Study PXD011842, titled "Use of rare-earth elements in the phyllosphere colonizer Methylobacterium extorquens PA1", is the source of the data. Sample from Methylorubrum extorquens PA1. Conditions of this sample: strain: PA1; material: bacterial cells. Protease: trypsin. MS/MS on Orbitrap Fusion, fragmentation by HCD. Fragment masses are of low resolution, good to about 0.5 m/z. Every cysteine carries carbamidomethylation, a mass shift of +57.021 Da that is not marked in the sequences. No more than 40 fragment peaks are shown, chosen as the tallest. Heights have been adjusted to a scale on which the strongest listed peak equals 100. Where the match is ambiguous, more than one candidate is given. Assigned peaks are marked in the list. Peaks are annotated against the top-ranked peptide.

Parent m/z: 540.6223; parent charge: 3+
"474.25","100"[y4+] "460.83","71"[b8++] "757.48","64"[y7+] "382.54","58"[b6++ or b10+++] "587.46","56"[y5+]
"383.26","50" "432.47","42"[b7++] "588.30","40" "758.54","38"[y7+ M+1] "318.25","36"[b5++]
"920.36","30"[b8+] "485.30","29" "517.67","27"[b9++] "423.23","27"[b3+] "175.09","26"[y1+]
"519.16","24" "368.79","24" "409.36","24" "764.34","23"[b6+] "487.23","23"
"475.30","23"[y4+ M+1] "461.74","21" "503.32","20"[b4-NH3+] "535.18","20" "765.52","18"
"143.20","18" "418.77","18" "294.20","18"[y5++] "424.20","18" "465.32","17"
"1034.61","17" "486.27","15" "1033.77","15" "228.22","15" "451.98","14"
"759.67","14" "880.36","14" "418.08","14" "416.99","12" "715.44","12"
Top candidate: ERHPDEVGLLGLER
How sure: near certain
Alternative assignments: -
Mods: none
Calculated monoisotopic mass: 1618.8427 Da
Mass error: +1.5 ppm
Explained intensity: 58%
Backbone bonds with an ion: 8 of 13
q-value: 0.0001
Observed mass: 1618.845 Da